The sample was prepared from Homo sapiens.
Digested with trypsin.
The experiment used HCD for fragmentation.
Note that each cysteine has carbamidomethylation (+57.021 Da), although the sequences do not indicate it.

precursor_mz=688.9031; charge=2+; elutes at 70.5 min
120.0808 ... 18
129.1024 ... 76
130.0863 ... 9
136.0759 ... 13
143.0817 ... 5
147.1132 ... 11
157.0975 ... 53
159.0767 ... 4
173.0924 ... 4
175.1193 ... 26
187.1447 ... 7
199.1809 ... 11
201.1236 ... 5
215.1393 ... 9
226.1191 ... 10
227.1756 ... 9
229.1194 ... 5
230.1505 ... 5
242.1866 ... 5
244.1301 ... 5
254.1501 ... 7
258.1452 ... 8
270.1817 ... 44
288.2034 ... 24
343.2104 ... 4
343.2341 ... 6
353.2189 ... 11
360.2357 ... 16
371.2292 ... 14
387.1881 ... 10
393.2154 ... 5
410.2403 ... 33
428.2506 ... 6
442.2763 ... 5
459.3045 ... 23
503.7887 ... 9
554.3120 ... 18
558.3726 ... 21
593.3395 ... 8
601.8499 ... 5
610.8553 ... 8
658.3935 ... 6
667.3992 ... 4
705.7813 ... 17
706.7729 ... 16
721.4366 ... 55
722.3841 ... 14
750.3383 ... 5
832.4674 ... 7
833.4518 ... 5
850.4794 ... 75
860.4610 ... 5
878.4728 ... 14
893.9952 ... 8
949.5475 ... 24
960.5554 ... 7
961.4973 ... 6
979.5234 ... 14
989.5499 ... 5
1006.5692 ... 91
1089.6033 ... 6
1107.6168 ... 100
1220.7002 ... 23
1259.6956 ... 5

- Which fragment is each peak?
  - 147.1132: y1 +K
- 360.2357: y3 +GR
- 459.3045: y4 +V
- 558.3726: y5 +V
- 721.4366: y6 +Y
- 850.4794: y7 +E
- 949.5475: y8 +V
- 1006.5692: y9 +G
- 503.7887: y9++
- 1107.6168: y10 +T
- 554.3120: y10++
- 1220.7002: y11 +L
- 610.8553: y11++
- 157.0975: b1 +[Carbamyl]-L
- 270.1817: b2 +L
- 371.2292: b3 +T
- 428.2506: b4 +G
- 130.0863: y1-NH3
- 343.2104: y3-NH3
- 442.2763: y4-NH3
- 832.4674: y7-H2O
- 833.4518: y7-NH3
- 989.5499: y9-NH3
- 1089.6033: y10-H2O
- 601.8499: y11-H2O++
- 353.2189: b3-H2O
- 410.2403: b4-H2O
- 129.1024: a1
- 242.1866: a2
- 343.2341: a3
- 159.0767: TG internal
- 187.1447: LT-CO internal
- 201.1236: VE-CO internal
- 215.1393: LT internal
- 229.1194: VE internal
- 258.1452: TGV internal
- 387.1881: TGVE internal
- 136.0759: imm Y

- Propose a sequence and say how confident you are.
  [Carbamyl]-LLTGVEYVVGRK
How sure: 0.99
Competing matches: none

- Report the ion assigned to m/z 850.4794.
  mz=850.4794; ion=y7; description=the last 7 residues (EYVVGRK), charge 1+